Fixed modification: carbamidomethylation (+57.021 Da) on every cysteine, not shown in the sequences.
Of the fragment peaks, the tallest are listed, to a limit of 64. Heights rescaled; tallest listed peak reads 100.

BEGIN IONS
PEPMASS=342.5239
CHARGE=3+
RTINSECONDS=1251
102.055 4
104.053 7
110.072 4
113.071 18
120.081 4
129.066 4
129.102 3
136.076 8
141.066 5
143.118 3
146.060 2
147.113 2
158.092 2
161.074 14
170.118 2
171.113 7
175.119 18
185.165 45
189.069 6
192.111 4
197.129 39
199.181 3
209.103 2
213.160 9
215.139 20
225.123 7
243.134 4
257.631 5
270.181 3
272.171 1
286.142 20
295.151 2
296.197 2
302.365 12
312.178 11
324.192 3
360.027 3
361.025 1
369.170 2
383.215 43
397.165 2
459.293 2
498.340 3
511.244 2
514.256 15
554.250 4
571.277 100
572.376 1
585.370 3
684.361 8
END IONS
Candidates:
- ELVIGMAHR, 99%
Theoretical neutral mass: 1024.5488 Da; Mass error: +1.1 ppm; Bonds covered: 7 of 8; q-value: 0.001; Measured neutral mass: 1024.550 Da; Order taken from the database: E1-L2
Identified fragments:
102.06 → a1
104.05 → Imm-M
110.07 → Imm-H
143.12 → int IG-28
158.09 → y1-17
161.07 → int GM-28
171.11 → int IG
175.12 → y1
185.17 → int LV-28
189.07 → int GM
192.11 → y3^2
209.10 → int AH
213.16 → int LV
215.14 → a2
225.12 → b2-18
243.13 → b2
257.63 → y4^2
270.18 → int VIG
286.14 → y5^2
295.15 → y2-17
312.18 → y2
324.19 → b3-18
383.22 → y3
397.17 → int GMAH
514.26 → y4
554.25 → y5-17
571.28 → y5
684.36 → y6

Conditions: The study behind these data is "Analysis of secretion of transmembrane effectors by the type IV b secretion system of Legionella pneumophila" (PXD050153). The sample under study is from Legionella pneumophila. Enzyme: trypsin. Precursors were fragmented using HCD; instrument: Q Exactive.